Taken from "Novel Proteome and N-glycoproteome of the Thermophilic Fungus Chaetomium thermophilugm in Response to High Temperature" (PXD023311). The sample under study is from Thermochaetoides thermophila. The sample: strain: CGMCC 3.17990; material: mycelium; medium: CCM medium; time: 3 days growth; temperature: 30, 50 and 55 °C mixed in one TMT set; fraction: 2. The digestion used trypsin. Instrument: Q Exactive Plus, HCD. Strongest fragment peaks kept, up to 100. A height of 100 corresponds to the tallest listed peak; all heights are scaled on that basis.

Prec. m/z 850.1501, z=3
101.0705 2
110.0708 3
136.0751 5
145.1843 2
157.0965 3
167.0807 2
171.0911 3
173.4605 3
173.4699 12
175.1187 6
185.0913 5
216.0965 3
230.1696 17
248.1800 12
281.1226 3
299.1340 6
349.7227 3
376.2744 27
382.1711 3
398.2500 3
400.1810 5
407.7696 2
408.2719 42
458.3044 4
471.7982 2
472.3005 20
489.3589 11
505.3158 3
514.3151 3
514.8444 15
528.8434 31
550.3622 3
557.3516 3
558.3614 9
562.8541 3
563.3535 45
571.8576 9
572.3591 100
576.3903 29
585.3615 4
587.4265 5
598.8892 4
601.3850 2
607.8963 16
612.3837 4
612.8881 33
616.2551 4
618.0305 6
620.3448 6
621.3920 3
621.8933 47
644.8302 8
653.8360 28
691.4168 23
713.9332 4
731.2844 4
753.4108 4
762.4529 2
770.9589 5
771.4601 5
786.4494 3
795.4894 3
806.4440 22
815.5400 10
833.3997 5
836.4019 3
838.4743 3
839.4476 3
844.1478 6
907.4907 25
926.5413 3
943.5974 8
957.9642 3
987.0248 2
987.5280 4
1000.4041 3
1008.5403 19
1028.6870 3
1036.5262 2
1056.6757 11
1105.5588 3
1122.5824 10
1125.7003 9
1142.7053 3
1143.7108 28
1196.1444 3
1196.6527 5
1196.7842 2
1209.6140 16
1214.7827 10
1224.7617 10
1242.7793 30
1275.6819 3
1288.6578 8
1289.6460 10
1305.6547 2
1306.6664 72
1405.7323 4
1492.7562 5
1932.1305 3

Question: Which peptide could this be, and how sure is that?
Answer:
  (tmt)-K(tmt)IDQISVPSNTTDDSLK(tmt) (99%)

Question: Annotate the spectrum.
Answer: 376.2744 y1 +K(tmt); 489.3589 y2 +L; 576.3903 y3 +S; 691.4168 y4 +D; 806.4440 y5 +D; 907.4907 y6 +T; 1008.5403 y7 +T; 1122.5824 y8 +N; 1209.6140 y9 +S; 1306.6664 y10 +P; 653.8360 y10++; 1405.7323 y11 +V; 1492.7562 y12 +S; 587.4265 b1 +(tmt)-K(tmt); 815.5400 b3 +ID; 408.2719 b3++; 943.5974 b4 +Q; 472.3005 b4++; 1056.6757 b5 +I; 528.8434 b5++; 1143.7108 b6 +S; 572.3591 b6++; 1242.7793 b7 +V; 621.8933 b7++; 713.9332 b9++ +PS; 770.9589 b10++ +N; 987.0248 b14++; 1105.5588 y8-NH3; 1288.6578 y10-H2O; 1289.6460 y10-NH3; 644.8302 y10-H2O++; 1125.7003 b6-H2O; 563.3535 b6-H2O++; 1224.7617 b7-H2O; 612.8881 b7-H2O++; 1028.6870 a5; 1214.7827 a7; 844.1478 p-H2O+++; 157.0965 internal PS-CO; 167.0807 internal PS-H2O; 185.0913 internal PS; 216.0965 internal NT; 281.1226 internal PSN-H2O; 299.1340 internal PSN; 400.1810 internal PSNT; 616.2551 internal PSNTTD; 101.0705 Q immonium; 230.1696 intact tag; 771.4601 b10++ isotope; 987.5280 b14++ isotope

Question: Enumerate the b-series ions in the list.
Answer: b1, b3, b4, b5, b6, b7, b9, b10 and b14.